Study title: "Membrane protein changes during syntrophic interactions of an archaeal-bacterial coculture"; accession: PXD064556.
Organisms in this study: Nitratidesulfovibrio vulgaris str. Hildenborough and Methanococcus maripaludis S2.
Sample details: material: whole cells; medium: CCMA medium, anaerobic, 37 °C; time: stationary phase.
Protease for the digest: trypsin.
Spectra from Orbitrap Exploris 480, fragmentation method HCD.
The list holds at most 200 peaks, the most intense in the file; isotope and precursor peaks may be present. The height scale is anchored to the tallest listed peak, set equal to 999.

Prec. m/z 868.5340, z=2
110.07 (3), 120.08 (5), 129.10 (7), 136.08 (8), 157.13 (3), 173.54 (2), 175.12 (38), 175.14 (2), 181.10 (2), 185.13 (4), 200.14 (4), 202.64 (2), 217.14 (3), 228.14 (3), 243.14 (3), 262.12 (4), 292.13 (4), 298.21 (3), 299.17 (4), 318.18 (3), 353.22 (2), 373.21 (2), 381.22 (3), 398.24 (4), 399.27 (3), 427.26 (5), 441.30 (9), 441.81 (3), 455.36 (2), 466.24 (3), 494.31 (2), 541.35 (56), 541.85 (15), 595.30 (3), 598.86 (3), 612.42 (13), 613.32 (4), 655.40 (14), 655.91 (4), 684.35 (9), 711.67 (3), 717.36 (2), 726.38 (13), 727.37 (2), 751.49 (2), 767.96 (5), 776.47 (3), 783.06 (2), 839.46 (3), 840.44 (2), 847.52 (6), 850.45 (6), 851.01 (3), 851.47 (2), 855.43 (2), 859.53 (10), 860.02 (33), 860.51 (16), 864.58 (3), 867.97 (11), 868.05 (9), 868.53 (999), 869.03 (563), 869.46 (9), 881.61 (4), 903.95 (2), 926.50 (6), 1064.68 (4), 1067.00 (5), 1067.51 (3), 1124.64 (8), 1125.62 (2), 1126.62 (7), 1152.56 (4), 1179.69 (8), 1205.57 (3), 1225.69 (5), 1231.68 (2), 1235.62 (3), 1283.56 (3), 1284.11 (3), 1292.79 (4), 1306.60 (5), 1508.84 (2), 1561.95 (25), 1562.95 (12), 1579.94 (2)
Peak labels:
y1 +R 175.12
y5 612.42
y7 +LR 881.61
y7(2+) 441.30
y9(2+) +AE 541.35
y10(2+) +D 598.86
y11(2+) +L 655.40
y13(2+) +LE 776.47
b2 +AL 185.13
b3 +L 298.21
b4 +E 427.26
b10 1124.64
b14 1561.95
y6-NH3 751.49
y7-NH3 864.58
y10-NH3 1179.69
y11-NH3 1292.79
y13-NH3(2+) 767.96
a2 157.13
precursor-H2O(2+) 859.53
precursor-NH3(2+) 860.02
precursor(2+) 868.53
LE internal 243.14
y7(2+) M+1 441.81
y9(2+) M+1 541.85
y11(2+) M+1 655.91
precursor-NH3(2+) M+1 860.51
precursor(2+) M+1 869.03
b14 M+1 1562.95
Candidates:
1. ALLELDAELRPVLKR | 99%
Modified residues: none | Calculated monoisotopic mass: 1735.0356 Da | Precursor mass error: +10.3 ppm | Bond coverage: 8 of 14 | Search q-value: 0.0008 | Precursor neutral mass: 1735.053 Da | Order taken from the database: A1-L2, A7-E8, L9-R10, P11-K14